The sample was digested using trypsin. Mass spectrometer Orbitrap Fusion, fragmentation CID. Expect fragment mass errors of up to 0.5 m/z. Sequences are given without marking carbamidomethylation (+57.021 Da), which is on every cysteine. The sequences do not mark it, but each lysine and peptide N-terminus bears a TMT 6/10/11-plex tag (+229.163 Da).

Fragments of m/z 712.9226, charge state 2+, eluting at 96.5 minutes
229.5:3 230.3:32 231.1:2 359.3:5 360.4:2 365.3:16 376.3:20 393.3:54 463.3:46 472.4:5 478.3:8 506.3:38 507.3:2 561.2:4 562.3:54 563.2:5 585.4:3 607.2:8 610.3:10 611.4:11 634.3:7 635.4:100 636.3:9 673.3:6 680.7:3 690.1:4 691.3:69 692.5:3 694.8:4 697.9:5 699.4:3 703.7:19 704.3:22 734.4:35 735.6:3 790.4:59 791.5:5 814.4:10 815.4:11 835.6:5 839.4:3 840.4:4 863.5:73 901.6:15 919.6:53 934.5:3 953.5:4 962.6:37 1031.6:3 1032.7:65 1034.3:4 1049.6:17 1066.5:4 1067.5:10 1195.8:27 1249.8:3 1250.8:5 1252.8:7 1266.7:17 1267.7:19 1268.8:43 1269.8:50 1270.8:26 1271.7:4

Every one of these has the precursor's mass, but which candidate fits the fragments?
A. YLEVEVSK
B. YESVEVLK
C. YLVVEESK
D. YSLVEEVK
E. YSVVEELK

Option A.

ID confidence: confident, 99%
Interpreted peaks: y(1) +K 376.3; y(2) +S 463.3; y(3) +V 562.3; y(4) +E 691.3; y(5) +V 790.4; y(6) +E 919.6; y(7) +L 1032.7; b(1) +Y 393.3; b(2) +L 506.3; b(3) +E 635.4; b(4) +V 734.4; b(5) +E 863.5; b(6) +V 962.6; b(7) +S 1049.6; y(1)-NH3 359.3; b(7)-H2O 1031.6; a(1) 365.3; a(2) 478.3; b(2) isotope 507.3; y(3) isotope 563.2; b(3) isotope 636.3; y(4) isotope 692.5; b(4) isotope 735.6; y(5) isotope 791.5